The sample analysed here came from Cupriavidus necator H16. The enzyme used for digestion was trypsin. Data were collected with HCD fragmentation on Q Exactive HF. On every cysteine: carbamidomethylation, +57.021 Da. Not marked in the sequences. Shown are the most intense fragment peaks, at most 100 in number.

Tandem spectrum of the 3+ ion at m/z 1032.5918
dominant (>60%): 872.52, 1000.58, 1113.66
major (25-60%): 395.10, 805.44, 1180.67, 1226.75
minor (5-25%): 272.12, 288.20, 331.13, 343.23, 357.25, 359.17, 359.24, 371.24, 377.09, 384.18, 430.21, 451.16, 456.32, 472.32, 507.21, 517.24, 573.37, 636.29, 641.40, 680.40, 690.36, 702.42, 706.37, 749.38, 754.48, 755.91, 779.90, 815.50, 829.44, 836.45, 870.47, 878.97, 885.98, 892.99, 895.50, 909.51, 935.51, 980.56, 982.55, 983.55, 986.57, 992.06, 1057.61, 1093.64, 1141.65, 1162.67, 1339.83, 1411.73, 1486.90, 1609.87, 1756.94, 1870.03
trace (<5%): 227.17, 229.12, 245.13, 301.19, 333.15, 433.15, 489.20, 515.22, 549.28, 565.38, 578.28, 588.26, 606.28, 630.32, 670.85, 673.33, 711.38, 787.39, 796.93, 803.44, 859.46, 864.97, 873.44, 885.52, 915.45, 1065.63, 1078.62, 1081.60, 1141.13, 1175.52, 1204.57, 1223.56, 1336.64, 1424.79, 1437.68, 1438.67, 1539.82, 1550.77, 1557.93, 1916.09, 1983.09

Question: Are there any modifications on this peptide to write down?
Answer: Yes, specifically deamidation on N6.

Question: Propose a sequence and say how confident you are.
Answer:
  VVPLRN(+0.98)TGAALSPFNAFLILQGIETLALR (95%)

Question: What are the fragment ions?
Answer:
  227.17 int LI
  245.13 int PF
  288.20 y2
  333.15 int FNA
  359.17 int PFN
  359.24 y3
  430.21 int PFNA
  472.32 y4
  565.38 b5
  573.37 y5
  680.40 b6
  690.36 int PFNAFL
  702.42 y6
  796.93 b16-17^2
  805.44 b16^2
  815.50 y7
  870.47 b17-17^2
  872.52 y8
  878.97 b17^2
  935.51 b18^2
  980.56 b10
  983.55 y9-17
  992.06 b19^2
  1000.58 y9
  1093.64 b11
  1113.66 y10
  1141.13 b22^2
  1162.67 b12-18
  1180.67 b12
  1226.75 y11
  1339.83 y12
  1424.79 b14
  1486.90 y13
  1557.93 y14
  1609.87 b16
  1756.94 b17
  1870.03 b18
  1916.09 y17
  1983.09 b19

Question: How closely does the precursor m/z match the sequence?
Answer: Computed m/z 1032.5920, giving -0.2 ppm error.

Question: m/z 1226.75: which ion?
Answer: m/z 1226.75 is due to y11, that is, the last 11 residues (ILQGIETLALR), charge 1+.